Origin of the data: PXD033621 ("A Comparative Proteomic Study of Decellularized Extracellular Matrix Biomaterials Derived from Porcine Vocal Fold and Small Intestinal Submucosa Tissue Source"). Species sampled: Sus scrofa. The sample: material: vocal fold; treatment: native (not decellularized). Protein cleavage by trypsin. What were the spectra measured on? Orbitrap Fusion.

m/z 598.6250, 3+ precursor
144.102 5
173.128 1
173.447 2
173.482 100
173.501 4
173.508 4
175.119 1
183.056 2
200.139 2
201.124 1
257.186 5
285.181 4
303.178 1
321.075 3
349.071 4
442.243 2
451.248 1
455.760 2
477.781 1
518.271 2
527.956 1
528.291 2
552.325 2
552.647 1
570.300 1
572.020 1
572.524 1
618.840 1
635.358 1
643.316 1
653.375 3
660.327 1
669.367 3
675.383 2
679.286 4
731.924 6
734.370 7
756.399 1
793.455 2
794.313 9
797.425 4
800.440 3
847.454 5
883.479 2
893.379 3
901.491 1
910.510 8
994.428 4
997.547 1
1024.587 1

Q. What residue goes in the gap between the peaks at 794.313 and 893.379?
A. It works out to 99.066, which fits valine (V) (residue mass 99.068).

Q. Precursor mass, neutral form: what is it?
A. Taking the proton mass 1.00728 off the m/z and then multiplying by 3 gives 1792.853 Da.

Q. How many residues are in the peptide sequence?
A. A total of 16 residues.

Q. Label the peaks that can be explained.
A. 175.119 y1, 303.178 y3, 442.243 b8-H2O++, 451.248 b8++, 518.271 y5, 552.325 b5, 635.358 b6-H2O, 653.375 b6, 679.286 y6, 794.313 y7, 800.440 b7, 883.479 b8-H2O, 893.379 y8, 901.491 b8, 994.428 y9

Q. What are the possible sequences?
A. ARVPQTFTVDC(+58.01)SQAGR, probability 99%

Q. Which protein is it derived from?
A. Filamin C (FLNC, A0A8D0QL10), residues 1481 to 1496 (not unique: other genes encoding it, 8).